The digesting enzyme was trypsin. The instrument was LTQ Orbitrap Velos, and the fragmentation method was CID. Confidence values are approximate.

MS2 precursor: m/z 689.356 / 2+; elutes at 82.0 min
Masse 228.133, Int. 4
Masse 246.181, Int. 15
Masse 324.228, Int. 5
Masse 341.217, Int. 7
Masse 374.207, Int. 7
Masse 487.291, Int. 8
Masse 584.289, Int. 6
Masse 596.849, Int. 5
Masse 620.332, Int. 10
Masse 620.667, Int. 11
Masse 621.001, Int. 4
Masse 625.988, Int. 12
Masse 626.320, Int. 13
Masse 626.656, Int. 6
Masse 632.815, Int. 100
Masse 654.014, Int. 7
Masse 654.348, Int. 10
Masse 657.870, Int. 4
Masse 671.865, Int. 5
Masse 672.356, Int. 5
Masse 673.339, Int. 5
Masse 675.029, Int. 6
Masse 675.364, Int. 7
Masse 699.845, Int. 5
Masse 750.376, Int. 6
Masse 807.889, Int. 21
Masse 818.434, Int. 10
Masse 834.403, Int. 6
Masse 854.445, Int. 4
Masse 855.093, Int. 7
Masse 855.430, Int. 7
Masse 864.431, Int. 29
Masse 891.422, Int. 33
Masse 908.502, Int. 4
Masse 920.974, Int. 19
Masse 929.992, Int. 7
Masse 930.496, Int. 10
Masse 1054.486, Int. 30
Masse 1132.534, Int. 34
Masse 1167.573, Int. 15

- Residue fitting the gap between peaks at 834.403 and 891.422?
  The separation is 57.019, consistent with glycine (G) at residue mass 57.021.

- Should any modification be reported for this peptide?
  No, there is none to report.

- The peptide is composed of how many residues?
  Peptide length = 11 residues.

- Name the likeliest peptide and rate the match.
  IPIYGFYYDVK, 0.99

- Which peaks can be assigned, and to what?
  {"246.18": "y2", "324.23": "b3", "374.21": "int(PIY)", "487.29": "b4", "584.29": "y9 2+", "632.82": "y10 2+", "834.40": "y6", "854.45": "b7", "891.42": "y7", "1054.49": "y8", "1132.53": "b9", "1167.57": "y9"}

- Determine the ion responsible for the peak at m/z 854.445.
  m/z 854.445 corresponds to b7, i.e. the first 7 residues (IPIYGFY), charge 1+.